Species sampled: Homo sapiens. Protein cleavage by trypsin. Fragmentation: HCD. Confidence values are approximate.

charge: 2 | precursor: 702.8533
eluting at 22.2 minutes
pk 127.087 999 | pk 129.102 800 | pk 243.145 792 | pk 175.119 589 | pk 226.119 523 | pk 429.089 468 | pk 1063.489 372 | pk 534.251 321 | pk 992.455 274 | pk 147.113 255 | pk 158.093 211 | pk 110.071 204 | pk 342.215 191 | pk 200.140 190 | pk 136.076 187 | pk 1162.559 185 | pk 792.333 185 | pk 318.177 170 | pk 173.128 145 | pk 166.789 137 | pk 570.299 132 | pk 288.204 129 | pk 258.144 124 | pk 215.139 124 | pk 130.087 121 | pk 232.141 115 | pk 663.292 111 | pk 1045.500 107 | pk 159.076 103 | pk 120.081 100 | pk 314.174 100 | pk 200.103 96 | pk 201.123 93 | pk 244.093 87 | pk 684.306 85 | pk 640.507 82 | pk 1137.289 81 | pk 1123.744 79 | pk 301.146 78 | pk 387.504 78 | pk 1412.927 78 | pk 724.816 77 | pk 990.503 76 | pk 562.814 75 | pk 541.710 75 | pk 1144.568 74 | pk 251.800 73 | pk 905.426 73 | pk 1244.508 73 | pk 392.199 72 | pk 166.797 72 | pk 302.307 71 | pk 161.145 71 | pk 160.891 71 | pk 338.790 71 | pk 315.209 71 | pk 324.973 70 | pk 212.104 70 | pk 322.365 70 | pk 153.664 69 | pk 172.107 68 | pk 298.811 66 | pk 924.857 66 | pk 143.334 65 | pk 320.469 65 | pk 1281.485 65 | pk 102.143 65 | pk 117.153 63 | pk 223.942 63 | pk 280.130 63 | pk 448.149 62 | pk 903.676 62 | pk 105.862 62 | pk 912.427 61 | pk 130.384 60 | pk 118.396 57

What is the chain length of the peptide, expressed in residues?
Length: 13 residues.

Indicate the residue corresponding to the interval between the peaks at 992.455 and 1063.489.
Gap 71.034: alanine (A), residue mass 71.037.

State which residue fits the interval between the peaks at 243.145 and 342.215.
The match is valine (V): gap 99.070, residue mass 99.068.

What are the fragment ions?
147.113 y1; 318.177 y3; 534.251 y5; 663.292 y6; 792.333 y7; 905.426 y8; 992.455 y9; 1063.489 y10; 1162.559 y11; 243.145 b2; 342.215 b3; 129.102 y1-H2O; 130.087 y1-NH3; 301.146 y3-NH3; 226.119 b2-NH3; 258.144 internal-VAS

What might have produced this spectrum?
* [Carbamyl]-AKVASLEESEGNK | 0.99

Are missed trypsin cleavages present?
Yes, 1: after K2.

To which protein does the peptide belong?
Cytoskeleton-associated protein 4 (CKAP4, Q07065), residues 271 to 283.

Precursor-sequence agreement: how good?
The theoretical value, m/z 702.8519, yields a relative error of +2.0 ppm.

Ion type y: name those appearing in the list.
y1, y3, y5, y6, y7, y8, y9, y10 and y11.